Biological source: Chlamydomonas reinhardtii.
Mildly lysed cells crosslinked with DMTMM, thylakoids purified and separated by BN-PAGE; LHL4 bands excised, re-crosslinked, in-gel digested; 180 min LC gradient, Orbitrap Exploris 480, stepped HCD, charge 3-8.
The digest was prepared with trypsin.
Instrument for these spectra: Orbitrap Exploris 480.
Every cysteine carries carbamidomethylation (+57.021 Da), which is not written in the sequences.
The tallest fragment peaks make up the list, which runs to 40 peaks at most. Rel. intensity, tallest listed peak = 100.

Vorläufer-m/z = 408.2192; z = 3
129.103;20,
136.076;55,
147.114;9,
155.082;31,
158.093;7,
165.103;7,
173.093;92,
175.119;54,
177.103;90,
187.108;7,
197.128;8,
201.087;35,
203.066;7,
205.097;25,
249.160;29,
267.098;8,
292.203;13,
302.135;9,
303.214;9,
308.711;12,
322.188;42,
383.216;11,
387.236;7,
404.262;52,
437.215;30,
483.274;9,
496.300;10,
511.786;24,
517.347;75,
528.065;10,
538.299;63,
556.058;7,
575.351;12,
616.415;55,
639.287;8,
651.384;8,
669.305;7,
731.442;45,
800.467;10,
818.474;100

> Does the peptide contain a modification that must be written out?
No, none to report.

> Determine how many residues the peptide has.
The peptide has 11 residues.

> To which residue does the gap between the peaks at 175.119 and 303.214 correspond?
Observed 128.095, residue mass 128.095, matched to lysine (K).

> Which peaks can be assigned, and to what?
175.119 y1
303.214 y2
404.262 y3
517.347 y4
616.415 y5
308.711 y5^2
731.442 y6
818.474 y7
483.274 y8^2
511.786 y9^2
201.087 b2
158.093 y1-NH3
387.236 y3-NH3
800.467 y7-H2O
173.093 a2
177.103 internal GF-CO
203.066 internal SD
205.097 internal GF
302.135 internal SDV

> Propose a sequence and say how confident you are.
AEGFSDVITKR
Match confidence: confident

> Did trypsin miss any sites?
Missed cleavage count: 1; located after K10.

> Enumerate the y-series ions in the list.
y1, y2, y3, y4, y5, y6, y7, y8 and y9.